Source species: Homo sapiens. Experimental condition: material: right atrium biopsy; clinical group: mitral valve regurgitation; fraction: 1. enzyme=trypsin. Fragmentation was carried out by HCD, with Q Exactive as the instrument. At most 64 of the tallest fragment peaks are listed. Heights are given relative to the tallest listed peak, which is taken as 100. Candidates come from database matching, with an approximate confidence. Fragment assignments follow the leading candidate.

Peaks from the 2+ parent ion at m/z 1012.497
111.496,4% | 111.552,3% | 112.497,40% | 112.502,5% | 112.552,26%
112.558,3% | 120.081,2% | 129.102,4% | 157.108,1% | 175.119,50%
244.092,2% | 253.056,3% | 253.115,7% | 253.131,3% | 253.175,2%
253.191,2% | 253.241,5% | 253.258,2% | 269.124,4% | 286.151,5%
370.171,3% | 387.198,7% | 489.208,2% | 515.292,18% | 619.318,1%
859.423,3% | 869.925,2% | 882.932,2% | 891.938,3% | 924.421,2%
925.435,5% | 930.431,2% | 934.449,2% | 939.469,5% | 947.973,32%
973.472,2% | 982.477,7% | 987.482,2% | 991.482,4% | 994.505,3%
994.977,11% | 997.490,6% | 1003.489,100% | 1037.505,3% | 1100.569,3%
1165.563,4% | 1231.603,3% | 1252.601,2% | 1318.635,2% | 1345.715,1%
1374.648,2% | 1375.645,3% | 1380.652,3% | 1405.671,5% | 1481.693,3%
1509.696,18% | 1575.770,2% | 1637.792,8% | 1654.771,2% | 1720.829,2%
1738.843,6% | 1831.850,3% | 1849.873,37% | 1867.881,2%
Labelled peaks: 175.119 -> y1 +R, 387.198 -> y3 +PD, 515.292 -> y4 +K, 859.423 -> y7 +SQE, 987.482 -> y8 +Q, 1100.569 -> y9 +I, 1231.603 -> y10 +M, 1318.635 -> y11 +S, 1405.671 -> y12 +S, 1575.770 -> y14 +GI, 1738.843 -> y15 +Y, 869.925 -> y15^2, 947.973 -> y16^2 +R, 286.151 -> b2 +ER, 619.318 -> b5 +YGI, 924.421 -> b8 +SSM, 1037.505 -> b9 +I, 1165.563 -> b10 +Q, 1252.601 -> b11 +S, 1380.652 -> b12 +Q, 1509.696 -> b13 +E, 1637.792 -> b14 +K, 1849.873 -> b16 +PD, 925.435 -> b16^2, 157.108 -> y1-H2O, 370.171 -> y3-NH3, 1720.829 -> y15-H2O, 939.469 -> y16-NH3^2, 269.124 -> b2-NH3, 489.208 -> b4-NH3, 1831.850 -> b16-H2O, 1481.693 -> a13, 1003.489 -> prec-H2O^2
Candidate: ERYGISSMIQSQEKPDR, very high, 99%
Calculated monoisotopic mass: 2022.9793 Da | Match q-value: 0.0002 | Order taken from the database: G4-I5, P15-D16